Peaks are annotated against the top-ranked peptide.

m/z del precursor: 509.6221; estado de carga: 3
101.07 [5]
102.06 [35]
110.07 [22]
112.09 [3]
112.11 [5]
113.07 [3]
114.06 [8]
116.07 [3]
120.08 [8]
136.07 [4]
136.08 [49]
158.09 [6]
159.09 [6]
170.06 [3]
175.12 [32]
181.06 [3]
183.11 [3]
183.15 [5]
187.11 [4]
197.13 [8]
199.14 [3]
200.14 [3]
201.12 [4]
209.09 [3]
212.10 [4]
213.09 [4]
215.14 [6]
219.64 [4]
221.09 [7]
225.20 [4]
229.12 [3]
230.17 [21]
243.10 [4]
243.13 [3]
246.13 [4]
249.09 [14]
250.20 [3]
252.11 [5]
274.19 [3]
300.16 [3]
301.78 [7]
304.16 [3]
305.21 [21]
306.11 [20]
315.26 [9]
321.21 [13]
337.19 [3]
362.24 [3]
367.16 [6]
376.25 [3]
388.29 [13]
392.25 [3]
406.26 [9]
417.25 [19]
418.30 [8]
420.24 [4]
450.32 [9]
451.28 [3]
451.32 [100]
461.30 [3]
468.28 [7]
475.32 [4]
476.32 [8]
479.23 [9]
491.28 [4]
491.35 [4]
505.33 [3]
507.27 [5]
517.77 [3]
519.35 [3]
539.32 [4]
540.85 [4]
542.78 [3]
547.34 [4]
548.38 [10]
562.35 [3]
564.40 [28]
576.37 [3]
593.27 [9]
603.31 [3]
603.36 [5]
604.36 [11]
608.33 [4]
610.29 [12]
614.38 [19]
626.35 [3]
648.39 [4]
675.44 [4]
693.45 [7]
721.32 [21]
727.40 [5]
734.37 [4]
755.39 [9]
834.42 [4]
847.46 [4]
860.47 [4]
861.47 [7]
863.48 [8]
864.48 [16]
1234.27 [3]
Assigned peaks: 451.32 y1 +K[TMTpro] | 564.40 y2 +I | 693.45 y3 +E | 114.06 b1 +[Acetyl]-A | 243.10 b2 +E | 479.23 b4 +VH | 593.27 b5 +N | 721.32 b6 +Q | 834.42 b7 +L | 675.44 y3-H2O | 101.07 imm. Q | 102.06 imm. E | 110.07 imm. H | 305.21 tag ion
Peptide call: [Acetyl]-AEVHNQLEIK[TMTpro]
ID confidence: 0.99
Modifications: acetylation on the N-terminus and a TMTpro tag on K10; Chemical formula: C61[13C]7H112N16[15N]2O21; Monoisotopic mass: 1525.8425 Da; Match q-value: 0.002; Protein match: Membrane-anchored ubiquitin-fold protein 1 (MUB1, Q9MAB9); Organism: Arabidopsis thaliana; Order taken from the database: V3-H4

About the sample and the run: Source species: Arabidopsis thaliana. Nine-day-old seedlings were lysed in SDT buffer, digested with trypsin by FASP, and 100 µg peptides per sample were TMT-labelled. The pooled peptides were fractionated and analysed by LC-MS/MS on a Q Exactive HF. Sample conditions: material: seedlings; medium: MS solid medium. The proteins had been digested by trypsin. Tandem mass spectra were obtained on Q Exactive HF by means of HCD fragmentation.